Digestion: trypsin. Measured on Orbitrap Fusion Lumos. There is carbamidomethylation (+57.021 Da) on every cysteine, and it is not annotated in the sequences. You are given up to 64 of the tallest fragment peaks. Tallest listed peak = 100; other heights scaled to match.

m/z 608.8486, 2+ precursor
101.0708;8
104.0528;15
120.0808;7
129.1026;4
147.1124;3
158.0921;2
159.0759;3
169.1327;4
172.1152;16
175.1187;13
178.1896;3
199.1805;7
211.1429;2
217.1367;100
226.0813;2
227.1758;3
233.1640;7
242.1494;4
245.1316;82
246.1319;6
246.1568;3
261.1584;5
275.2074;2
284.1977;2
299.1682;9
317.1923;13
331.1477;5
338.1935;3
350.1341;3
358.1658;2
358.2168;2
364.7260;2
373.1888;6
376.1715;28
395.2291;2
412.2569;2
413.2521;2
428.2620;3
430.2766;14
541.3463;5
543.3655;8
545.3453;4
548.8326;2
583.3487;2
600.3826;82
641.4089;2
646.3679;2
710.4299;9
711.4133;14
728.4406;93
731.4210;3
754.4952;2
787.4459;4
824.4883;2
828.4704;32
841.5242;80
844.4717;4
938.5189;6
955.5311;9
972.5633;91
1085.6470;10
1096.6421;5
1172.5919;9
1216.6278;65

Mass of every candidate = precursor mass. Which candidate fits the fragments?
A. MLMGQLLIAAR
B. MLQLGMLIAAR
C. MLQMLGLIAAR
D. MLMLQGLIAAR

D, i.e. MLMLQGLIAAR.

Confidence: secure, 99%
Annotation: 101.0708 -> immonium Q; 104.0528 -> immonium M; 158.0921 -> y1-NH3; 175.1187 -> y1; 199.1805 -> int(LI-CO); 217.1367 -> a2; 227.1758 -> int(LI); 242.1494 -> int(LQ); 245.1316 -> b2; 246.1568 -> y2; 284.1977 -> int(GLI); 299.1682 -> int(LQG); 317.1923 -> y3; 358.2168 -> int(LML); 364.7260 -> y7++; 373.1888 -> int(MLQ); 376.1715 -> b3; 412.2569 -> int(LQGL); 413.2521 -> y4-NH3; 430.2766 -> y4; 543.3655 -> y5; 600.3826 -> y6; 711.4133 -> y7-NH3; 728.4406 -> y7; 841.5242 -> y8; 955.5311 -> y9-NH3; 972.5633 -> y9; 1085.6470 -> y10